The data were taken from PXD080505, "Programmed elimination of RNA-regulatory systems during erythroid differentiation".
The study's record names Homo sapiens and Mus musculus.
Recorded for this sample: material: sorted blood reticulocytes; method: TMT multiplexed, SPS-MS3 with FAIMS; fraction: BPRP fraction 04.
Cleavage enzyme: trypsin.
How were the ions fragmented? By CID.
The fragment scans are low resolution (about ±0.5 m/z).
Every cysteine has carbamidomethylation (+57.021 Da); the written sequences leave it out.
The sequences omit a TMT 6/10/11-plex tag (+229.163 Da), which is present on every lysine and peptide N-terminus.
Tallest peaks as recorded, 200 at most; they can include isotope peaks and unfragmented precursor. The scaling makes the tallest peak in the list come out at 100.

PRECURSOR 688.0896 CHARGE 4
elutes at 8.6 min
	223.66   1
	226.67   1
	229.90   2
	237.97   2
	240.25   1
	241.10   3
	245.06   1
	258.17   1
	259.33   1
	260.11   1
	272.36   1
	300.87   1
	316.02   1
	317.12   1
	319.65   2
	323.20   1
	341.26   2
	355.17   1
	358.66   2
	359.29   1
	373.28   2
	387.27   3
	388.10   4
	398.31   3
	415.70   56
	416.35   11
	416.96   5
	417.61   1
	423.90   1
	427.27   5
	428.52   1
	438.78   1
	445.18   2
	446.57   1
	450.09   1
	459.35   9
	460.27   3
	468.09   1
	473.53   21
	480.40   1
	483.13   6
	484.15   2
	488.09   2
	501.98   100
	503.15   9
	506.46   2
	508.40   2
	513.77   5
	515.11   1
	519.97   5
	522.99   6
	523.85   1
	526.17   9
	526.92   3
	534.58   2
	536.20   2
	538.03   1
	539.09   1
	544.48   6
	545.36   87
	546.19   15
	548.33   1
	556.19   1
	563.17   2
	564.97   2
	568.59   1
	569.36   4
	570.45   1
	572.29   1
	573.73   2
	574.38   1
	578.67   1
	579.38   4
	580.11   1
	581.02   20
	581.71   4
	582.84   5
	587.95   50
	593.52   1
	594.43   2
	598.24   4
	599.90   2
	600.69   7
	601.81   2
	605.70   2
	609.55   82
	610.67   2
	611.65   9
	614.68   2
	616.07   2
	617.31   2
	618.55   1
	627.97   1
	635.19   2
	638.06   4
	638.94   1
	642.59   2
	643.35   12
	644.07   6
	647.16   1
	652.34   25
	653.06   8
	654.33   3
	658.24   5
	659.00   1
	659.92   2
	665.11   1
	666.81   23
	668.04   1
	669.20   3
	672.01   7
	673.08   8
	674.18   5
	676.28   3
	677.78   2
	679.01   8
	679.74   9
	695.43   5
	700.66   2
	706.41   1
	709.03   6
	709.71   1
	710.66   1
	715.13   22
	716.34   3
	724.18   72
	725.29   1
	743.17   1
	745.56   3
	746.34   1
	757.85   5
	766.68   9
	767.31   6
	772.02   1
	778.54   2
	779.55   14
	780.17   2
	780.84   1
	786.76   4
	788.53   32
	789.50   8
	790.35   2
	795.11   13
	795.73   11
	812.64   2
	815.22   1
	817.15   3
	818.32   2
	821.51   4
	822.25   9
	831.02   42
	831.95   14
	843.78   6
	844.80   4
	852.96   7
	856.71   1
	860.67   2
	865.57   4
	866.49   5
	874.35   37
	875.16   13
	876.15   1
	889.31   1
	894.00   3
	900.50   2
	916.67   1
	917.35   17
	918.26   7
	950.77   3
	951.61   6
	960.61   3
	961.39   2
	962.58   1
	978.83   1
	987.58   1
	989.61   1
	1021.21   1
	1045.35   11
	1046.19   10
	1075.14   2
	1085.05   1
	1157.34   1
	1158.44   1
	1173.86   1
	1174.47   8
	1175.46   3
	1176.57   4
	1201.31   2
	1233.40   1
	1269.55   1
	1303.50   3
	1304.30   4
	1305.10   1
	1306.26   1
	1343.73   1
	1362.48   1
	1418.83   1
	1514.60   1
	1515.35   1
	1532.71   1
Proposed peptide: ANEEDEQEEGGDGASGDPKK, firm
Molecular formula: C104[13C]12H184N27[15N]3O46; Precursor error: -0.1 ppm; Bond coverage: 11 of 19; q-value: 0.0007; Protein's organism: Mus musculus; Precursor neutral mass: 2748.329 Da
Peak annotations:
- 415.70: y3^2+ or b2
- 459.35: b6^2+
- 473.53: y4^2+
- 501.98: y5^2+
- 544.48: b3
- 545.36: y6^2+
- 581.02: y7^2+
- 587.95: b8^2+
- 609.55: y8^2+
- 652.34: b9^2+
- 715.13: y11-H2O^2+
- 724.18: y11^2+
- 788.53: b5 or y12^2+
- 795.73: b13^2+
- 822.25: b14-H2O^2+
- 831.02: b14^2+
- 874.35: b15^2+
- 917.35: y14^2+ or b6
- 960.61: b17^2+
- 1045.35: b7